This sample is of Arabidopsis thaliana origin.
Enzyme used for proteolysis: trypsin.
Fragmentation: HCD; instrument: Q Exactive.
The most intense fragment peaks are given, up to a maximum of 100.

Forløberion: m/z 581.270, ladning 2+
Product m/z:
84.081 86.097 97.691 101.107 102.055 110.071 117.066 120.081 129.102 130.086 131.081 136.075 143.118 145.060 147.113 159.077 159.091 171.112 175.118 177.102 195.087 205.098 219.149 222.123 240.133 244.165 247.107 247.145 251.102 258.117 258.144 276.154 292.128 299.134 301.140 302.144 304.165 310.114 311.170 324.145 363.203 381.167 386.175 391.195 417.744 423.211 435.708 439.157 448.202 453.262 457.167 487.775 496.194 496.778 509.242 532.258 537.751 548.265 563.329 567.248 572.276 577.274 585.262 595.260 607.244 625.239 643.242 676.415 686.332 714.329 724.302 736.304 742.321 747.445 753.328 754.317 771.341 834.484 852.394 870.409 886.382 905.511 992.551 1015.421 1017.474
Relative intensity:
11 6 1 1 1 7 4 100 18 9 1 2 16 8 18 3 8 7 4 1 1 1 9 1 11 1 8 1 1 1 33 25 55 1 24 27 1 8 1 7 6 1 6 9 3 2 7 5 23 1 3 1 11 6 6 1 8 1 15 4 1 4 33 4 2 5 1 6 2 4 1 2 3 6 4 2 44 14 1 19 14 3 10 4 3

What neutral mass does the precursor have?
(m/z − 1.00728) × 2 = 1160.525 Da.

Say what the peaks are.
| m/z | ion |
|---|---|
| 120.081 | Imm-F |
| 292.128 | b3 |
| 771.341 | y6 |
| 585.262 | y5 |
| 258.144 | y2-H2O |
| 276.154 | y2 |
| 448.202 | y4 |
| 870.409 | y7 |
| 129.102 | y1-H2O |
| 147.113 | y1 |
| 886.382 | b8 |
| 496.194 | internal WHGD |
| 84.081 | Imm-K-NH3 |
| 219.149 | internal FV-CO |
| 130.086 | y1-NH3 |
| 391.195 | b4 |
| 310.114 | internal HGD |
| 145.060 | b2 |
| 159.091 | Imm-W |
| 537.751 | y9++ |
| 110.071 | Imm-H |
| 324.145 | internal WH |
| 435.708 | y7++ |
| 509.242 | y8++ |
| 363.203 | a4 |
| 439.157 | internal HGDE |
| 1015.421 | b9 |
| 714.329 | b6 |
| 117.066 | a2 |
| 753.328 | y6-H2O |
| 567.248 | y5-H2O |
| 577.274 | b5 |
| 1017.474 | y8 |
| 423.211 | internal VWH |
| 754.317 | y6-NH3 |
| 381.167 | internal WHG |
| 852.394 | y7-H2O |
| 195.087 | internal HG |
| 247.145 | internal FV |
| 102.055 | Imm-E |
| 101.107 | Imm-K |
| 177.102 | internal GF-CO |
| 304.165 | internal GFV |
| 205.098 | internal GF |

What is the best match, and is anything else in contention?
SGFVWHGDEK
Conf.: almost certain

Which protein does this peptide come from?
DEK domain-containing chromatin-associated protein 3 (DEK3, Q9SUA1), residues 396 to 405 (other genes whose proteins hold it: 4).

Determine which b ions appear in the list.
b2, b3, b4, b5, b6, b8 and b9.

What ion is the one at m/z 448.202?
The ion y4 accounts for m/z 448.202: the last 4 residues (GDEK), charge 1+.

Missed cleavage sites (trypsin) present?
Count: 0.